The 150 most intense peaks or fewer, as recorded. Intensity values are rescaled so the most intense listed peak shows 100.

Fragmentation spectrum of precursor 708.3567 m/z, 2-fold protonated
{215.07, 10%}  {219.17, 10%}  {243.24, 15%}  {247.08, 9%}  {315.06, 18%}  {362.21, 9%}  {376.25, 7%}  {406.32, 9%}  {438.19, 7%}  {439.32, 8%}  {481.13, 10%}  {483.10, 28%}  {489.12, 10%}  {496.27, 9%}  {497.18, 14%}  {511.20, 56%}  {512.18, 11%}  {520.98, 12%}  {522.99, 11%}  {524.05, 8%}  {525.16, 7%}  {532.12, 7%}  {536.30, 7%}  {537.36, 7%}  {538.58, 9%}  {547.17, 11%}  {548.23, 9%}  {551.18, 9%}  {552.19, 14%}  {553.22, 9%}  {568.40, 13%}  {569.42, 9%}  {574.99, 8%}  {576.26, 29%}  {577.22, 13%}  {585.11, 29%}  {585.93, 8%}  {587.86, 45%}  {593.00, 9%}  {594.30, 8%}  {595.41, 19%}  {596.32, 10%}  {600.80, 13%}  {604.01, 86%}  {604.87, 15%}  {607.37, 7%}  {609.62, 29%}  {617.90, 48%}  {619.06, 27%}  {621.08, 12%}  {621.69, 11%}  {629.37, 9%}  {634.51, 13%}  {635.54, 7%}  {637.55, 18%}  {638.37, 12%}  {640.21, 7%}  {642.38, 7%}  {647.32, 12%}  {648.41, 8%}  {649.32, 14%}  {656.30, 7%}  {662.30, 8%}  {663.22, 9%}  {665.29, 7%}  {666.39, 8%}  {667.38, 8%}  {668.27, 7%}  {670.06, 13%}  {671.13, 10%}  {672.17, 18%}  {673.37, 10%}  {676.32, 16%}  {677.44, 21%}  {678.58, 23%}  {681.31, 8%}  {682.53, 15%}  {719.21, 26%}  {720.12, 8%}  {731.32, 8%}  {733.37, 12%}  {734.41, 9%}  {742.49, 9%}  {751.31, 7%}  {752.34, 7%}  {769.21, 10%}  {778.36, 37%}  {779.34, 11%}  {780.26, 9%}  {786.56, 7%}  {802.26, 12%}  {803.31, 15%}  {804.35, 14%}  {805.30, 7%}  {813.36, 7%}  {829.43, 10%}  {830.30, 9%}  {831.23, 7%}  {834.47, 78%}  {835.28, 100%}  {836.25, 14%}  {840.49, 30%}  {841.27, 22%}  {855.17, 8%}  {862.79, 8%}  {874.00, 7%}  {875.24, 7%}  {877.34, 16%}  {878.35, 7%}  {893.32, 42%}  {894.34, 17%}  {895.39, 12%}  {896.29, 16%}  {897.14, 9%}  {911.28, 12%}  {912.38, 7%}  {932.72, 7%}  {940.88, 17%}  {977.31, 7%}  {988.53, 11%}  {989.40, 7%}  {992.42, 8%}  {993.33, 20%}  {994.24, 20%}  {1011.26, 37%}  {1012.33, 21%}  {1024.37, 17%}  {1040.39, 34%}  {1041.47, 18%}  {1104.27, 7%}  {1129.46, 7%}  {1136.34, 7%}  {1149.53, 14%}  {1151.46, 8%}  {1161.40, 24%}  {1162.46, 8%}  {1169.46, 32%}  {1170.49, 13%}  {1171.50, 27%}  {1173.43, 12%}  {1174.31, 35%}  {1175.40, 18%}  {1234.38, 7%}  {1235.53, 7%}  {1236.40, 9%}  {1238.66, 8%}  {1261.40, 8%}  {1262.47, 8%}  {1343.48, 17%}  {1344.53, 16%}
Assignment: FVEFDMK(+8.01)PVC(+57.02)K(+8.01) (prob. 99%)
Elemental formula: C52[13C]12H98N10[15N]4O17S2 | Theoretical neutral mass: 1414.6960 Da | Precursor mass error: +2.0 ppm | Explained intensity: 15% | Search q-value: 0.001 | Neutral mass: 1414.699 Da
Explained peaks:
mz,ion
247.08,b2
315.06,y2
511.20,y4
512.18,y4 isotope
647.32,y5
751.31,b6-H2O
769.21,b6
778.36,y6
779.34,y6 isotope
893.32,y7
894.34,y7 isotope
1040.39,y8
1041.47,y8 isotope
1151.46,y9-H2O
1169.46,y9
1170.49,y9 isotope
1261.40,b10

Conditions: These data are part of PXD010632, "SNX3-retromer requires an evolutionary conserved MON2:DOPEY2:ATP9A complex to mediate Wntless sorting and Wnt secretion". The sample originates from Homo sapiens. The protease used was trypsin. MS2 spectra: CID, acquired on LTQ Orbitrap Velos. The fragment scans are low resolution (about ±0.5 m/z).